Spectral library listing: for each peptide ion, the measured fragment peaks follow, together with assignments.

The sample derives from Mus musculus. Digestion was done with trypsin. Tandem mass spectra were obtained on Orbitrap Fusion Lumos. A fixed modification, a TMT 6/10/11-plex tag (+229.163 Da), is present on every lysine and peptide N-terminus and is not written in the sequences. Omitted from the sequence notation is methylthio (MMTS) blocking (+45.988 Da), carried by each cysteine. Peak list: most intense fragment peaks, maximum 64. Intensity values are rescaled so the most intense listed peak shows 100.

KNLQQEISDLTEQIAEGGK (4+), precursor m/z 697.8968
1. 101.071/6 "immonium Q"
2. 102.055/7 "immonium E"
3. 173.092/4 "int AE-CO"
4. 178.323/14
5. 197.128/5
6. 201.087/4 "int AE"
7. 230.170/15 "intact tag"
8. 231.097/9 "int TE"
9. 239.094/3
10. 240.097/10 "int QE-H2O"
11. 258.108/7 "int QE"
12. 295.103/4
13. 312.155/3
14. 359.156/5 "int TEQ"
15. 376.275/11 "y(1)"
16. 399.187/4
17. 400.576/3
18. 433.297/28 "y(2)"
19. 438.270/3
20. 471.810/8 "b(4)^2"
21. 490.318/84 "y(3)"
22. 535.839/8 "b(5)^2"
23. 570.998/6
24. 577.001/8
25. 577.333/10
26. 599.317/4
27. 599.818/4
28. 600.361/33 "b(6)^2"
29. 601.353/11 "y(4)-H2O"
30. 614.012/6
31. 619.361/54 "y(4)"
32. 626.344/3
33. 634.855/9
34. 654.377/3
35. 656.698/3
36. 656.903/33 "b(7)^2"
37. 684.345/3
38. 690.398/80 "y(5)"
39. 700.419/16 "b(8)^2"
40. 748.927/5 "b(9)-H2O^2"
41. 749.423/6 "b(9)-NH3^2"
42. 757.430/4
43. 757.932/94 "b(9)^2"
44. 758.431/100 "b(9)^2 iso1"
45. 800.476/5
46. 803.482/12 "y(6)"
47. 814.474/41 "b(10)^2"
48. 842.990/4
49. 851.000/4
50. 855.993/29 "b(11)-H2O^2"
51. 856.491/34 "b(11)-NH3^2"
52. 864.998/23 "b(11)^2"
53. 865.496/30 "b(11)^2 iso1"
54. 916.019/4
55. 920.513/10 "b(12)-H2O^2"
56. 929.520/20 "b(12)^2"
57. 930.018/27 "b(12)^2 iso1"
58. 938.032/10
59. 942.615/4 "b(4)"
60. 980.050/4
61. 985.042/5 "b(13)-NH3^2"
62. 993.548/21 "b(13)^2"
63. 994.048/32 "b(13)^2 iso1"
64. 1199.715/3 "b(6)"
Conf.: 0.99